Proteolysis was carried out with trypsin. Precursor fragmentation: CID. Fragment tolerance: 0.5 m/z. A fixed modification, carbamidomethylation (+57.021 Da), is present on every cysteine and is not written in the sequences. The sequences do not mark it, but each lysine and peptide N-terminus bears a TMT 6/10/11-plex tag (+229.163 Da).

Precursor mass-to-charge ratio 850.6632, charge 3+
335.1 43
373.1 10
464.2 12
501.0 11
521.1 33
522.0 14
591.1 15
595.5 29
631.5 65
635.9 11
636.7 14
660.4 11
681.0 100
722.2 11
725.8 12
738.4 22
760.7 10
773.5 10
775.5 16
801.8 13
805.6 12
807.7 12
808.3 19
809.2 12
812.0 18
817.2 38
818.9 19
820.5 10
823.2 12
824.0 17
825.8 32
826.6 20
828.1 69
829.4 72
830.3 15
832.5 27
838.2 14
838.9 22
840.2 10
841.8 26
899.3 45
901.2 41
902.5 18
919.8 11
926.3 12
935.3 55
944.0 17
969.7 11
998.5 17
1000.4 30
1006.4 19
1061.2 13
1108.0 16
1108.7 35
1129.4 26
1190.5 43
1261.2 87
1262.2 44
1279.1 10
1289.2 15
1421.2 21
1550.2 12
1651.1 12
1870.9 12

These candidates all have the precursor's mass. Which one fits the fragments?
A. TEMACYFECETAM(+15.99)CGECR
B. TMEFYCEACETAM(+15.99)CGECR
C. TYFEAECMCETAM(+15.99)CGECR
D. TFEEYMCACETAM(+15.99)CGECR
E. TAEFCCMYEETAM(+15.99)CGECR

Choice B (TMEFYCEACETAM(+15.99)CGECR). b and y ion matches: 14 for A, 19 for B, 14 for C, 17 for D and 13 for E.

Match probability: 99%
Matched peaks:
mz,ion
335.1,y2
464.2,y3
521.1,y4
522.0,y4 M+1
591.1,b3
631.5,b8(2+)
681.0,y5 or y11(2+)
738.4,b4
817.2,b11-18(2+)
825.8,y13(2+)
828.1,y6
899.3,y7
901.2,b5
926.3,b13-18(2+)
935.3,b13(2+)
1000.4,y8
1006.4,b14-18(2+)
1108.7,b16(2+)
1129.4,y9
1190.5,b7
1261.2,b8
1262.2,b8 M+1
1289.2,y10